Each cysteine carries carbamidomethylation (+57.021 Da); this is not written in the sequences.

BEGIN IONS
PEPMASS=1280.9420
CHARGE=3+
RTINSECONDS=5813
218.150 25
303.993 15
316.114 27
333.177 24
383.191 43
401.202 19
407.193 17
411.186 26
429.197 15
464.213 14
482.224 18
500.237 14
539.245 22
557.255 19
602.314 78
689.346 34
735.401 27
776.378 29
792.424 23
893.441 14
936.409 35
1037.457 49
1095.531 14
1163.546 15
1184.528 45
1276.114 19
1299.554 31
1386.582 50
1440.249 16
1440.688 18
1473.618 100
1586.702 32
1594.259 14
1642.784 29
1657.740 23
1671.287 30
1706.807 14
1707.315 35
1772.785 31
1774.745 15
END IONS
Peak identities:
y2 +AK: 218.150
y3 +D: 333.177
y6 +PTA: 602.314
y7 +S: 689.346
y8 +S: 776.378
y9 +C: 936.409
y10 +T: 1037.457
y11 +F: 1184.528
y12 +D: 1299.554
y13 +S: 1386.582
y14 +S: 1473.618
y15 +L: 1586.702
y16 +A: 1657.740
y31^2: 1594.259
y32^2 +P: 1642.784
y33^2 +G: 1671.287
y34^2 +A: 1706.807
b3 +EEG: 316.114
b4 +I: 429.197
b5 +A: 500.237
b6 +G: 557.255
b4-H2O: 411.186
b5-H2O: 482.224
b6-H2O: 539.245
a4: 401.202
int(PPPD): 407.193
y34^2 M+1: 1707.315
ID: EEGIAGPPPDSLKPLGPNDAIDALSSDFTCSSPTADAK
Confidence: high, 98%
Precursor mass error: -0.1 ppm | Intensity explained: 76% | Backbone bonds with an ion: 18 of 37 | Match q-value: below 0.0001 | Neutral mass: 3839.804 Da

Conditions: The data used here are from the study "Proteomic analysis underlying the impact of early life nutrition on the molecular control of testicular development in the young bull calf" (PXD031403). The sample was sourced from Bos taurus. Recorded for this sample: material: testes parenchyma. Digested with trypsin. MS2 spectra: HCD, acquired on Q Exactive.